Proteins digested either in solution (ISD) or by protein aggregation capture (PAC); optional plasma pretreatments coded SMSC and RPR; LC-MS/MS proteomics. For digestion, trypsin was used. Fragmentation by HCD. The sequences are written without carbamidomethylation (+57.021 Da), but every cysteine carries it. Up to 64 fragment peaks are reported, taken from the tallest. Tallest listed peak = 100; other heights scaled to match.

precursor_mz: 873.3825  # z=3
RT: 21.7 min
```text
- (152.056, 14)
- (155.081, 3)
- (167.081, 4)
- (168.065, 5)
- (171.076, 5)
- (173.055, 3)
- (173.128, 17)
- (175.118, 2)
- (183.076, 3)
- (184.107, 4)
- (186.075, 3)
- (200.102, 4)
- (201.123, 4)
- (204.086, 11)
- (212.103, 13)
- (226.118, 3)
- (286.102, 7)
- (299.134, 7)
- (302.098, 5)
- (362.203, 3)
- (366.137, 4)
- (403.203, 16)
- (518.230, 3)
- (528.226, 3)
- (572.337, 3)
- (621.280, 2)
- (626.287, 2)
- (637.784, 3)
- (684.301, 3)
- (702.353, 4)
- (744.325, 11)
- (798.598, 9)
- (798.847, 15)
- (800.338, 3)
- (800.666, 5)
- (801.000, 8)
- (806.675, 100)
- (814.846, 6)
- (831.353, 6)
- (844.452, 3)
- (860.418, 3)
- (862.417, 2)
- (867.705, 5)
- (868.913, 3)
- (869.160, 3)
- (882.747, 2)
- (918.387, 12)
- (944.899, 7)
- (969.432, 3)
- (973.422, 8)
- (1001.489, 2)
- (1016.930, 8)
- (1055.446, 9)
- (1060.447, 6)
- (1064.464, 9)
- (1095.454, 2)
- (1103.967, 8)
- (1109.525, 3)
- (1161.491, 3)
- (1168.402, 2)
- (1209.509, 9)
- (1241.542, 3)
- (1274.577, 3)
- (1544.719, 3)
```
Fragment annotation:
y_1 +R 175.118
y_5 403.203
y_6 +D 518.230
y_8 +PE 744.325
y_9 +S 831.353
y_10 +S 918.387
y_11 +H 1055.446
y_11++ 528.226
y_13 +SV 1241.542
y_13++ 621.280
y_17++ 814.846
y_19++ +PY 944.899
y_20++ +G 973.422
y_21++ +S 1016.930
y_22++ +S 1060.447
y_23++ +S 1103.967
y_25++ +PN 1209.509
y_25+++ 806.675
b_2 +SI 201.123
y_23-NH3++ 1095.454
a_2 173.128
precursor-NH3+++ 867.705
int(PNS) 299.134
int(EDG) 302.098
Proposed sequence: SIPNSSSGPYGSQDSVHSSPEDGGGGR
Assignment confidence: 99%
Not ruled out: none found
Modifications: none; Elemental formula: C105H160N34O45; Mass error: -0.8 ppm; Explained intensity: 58%; Cleavages seen: 15 of 26; Neutral mass: 2617.126 Da; Specificity: one end was not made by the enzyme; Residues whose order the peaks leave open: S1-I2, P3-N4, P9-Y10, G11-D14, S15-V16, P20-E21